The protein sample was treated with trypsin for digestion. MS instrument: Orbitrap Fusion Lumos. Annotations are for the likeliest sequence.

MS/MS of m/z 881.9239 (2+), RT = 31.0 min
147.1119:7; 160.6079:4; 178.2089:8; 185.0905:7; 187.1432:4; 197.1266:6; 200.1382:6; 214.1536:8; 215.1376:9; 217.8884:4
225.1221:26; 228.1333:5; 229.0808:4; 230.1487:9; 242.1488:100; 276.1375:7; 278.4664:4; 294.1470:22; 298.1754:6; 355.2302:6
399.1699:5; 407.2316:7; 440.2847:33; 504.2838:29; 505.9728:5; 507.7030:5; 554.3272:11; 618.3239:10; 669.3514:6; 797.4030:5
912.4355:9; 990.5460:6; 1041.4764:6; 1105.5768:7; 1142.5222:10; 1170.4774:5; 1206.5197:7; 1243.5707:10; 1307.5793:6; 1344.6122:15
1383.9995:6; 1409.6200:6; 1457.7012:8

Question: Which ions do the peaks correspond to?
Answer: 147.1119 (y1), 294.1470 (y2), 407.2316 (y3), 504.2838 (y4), 618.3239 (y5), 1206.5197 (y10), 1307.5793 (y11), 242.1488 (b2), 355.2302 (b3), 230.1487 (y2-CH4SO), 276.1375 (y2-H2O), 440.2847 (y4-CH4SO), 554.3272 (y5-CH4SO), 669.3514 (y6-CH4SO), 912.4355 (y8-CH4SO), 1041.4764 (y9-CH4SO), 1142.5222 (y10-CH4SO), 1243.5707 (y11-CH4SO), 1457.7012 (y13-CH4SO), 225.1221 (b2-NH3), 214.1536 (a2), 187.1432 (int. IT-CO), 197.1266 (int. IT-H2O), 215.1376 (int. IT)

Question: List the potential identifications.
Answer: LQITTTEDQDNPLM[Oxidation]K (prob. 0.99)